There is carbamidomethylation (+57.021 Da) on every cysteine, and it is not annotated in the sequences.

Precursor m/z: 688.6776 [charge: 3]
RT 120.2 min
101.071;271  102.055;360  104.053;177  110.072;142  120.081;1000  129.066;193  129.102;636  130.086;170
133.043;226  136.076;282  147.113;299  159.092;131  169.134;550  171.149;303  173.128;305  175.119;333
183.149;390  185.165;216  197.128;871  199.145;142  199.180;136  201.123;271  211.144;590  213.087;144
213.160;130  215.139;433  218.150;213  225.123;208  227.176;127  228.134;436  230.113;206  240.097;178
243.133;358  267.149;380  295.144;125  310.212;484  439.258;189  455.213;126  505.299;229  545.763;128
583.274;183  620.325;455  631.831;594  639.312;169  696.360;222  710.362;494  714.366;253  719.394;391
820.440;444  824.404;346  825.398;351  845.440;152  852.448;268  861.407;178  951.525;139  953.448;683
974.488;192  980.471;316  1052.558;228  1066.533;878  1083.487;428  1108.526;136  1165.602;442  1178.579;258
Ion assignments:
y1+: 147.113
y2+: 218.150
y5+: 505.299
y6+: 620.325
y7+: 719.394
y8+: 820.440
y9+: 980.471
y10+: 1108.526
b2+: 243.133
b6+: 714.366
y1-H2O+: 129.102
y1-NH3+: 130.086
y2-NH3+: 201.123
y10-H2O++: 545.763
b2-H2O+: 225.123
b4-H2O+: 455.213
b5-H2O+: 583.274
b6-H2O+: 696.360
b9-H2O+: 1066.533
a1+: 102.055
a2+: 215.139
immonium Q: 101.071
immonium C(cam): 133.043
Peptide call: ELETQLLEQCTVDTSVAK [very high, 99%]
Share of listed intensity explained: 36%
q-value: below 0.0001
Measured neutral mass: 2063.011 Da
Order not fixed by the main ion series: E1-L2, E3-L6, L7-E8, T14-V16
Probable co-eluting peptide: IPVIENPQYFR/2 at m/z 688.37, with y1+ 175.119, b2+ 211.144, b3+ 310.212, y5+ 710.362, y6+ 824.404, y7+ 953.448, y9+ 1165.602

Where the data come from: Sample from Homo sapiens. enzyme=trypsin. Peptides were fragmented with HCD and the spectra were recorded on Q Exactive HF.